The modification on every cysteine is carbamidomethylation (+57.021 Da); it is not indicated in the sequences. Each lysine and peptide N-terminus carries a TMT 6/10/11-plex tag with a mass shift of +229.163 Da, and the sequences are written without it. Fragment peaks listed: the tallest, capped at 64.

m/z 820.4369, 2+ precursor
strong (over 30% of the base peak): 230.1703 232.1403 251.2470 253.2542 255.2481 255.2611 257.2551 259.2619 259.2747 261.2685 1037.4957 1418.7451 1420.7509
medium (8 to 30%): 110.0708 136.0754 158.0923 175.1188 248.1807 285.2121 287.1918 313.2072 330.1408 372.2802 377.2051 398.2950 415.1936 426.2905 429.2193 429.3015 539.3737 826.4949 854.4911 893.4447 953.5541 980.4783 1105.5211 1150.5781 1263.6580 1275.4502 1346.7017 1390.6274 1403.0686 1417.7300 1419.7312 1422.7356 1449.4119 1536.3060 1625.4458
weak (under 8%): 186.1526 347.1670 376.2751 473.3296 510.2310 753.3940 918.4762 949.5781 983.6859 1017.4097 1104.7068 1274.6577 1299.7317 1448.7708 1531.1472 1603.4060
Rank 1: M(+15.99)LIGSGNVIYDGR
Probability: 0.99
Other candidates: n/a
Modifications: oxidation on M1
Elemental formula: C68[13C]4H119N18[15N]O22S
Calculated mass: 1638.8602 Da
Intensity explained: 32%
Cleavages seen: 9 of 12
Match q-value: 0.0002
Measured neutral mass: 1638.859 Da
Order taken from the database: G6-I9
Matched peaks: 232.1403 y2, 230.1703 cleaved tag, 1037.4957 y10, 426.2905 b2-64, 854.4911 b7-64, 1150.5781 y11, 175.1188 y1, 893.4447 y8, 1263.6580 y12, 136.0754 imm. Y, 377.2051 b1, 980.4783 y9, 953.5541 b8-64, 158.0923 y1-17, 539.3737 b3-64, 330.1408 y3-17, 510.2310 y4, 347.1670 y3

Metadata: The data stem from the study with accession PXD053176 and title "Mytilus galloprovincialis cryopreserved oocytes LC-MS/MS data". Sample from Mytilus galloprovincialis. Experimental condition: material: oocytes; multiplexed conditions: seawater control, DMSO 1.5 M, ethylene glycol 1.5 M, each cryoprotectant with flash freezing or monitored slow freezing; fraction: 6. Cleavage enzyme: trypsin. Spectra from LTQ Orbitrap Elite.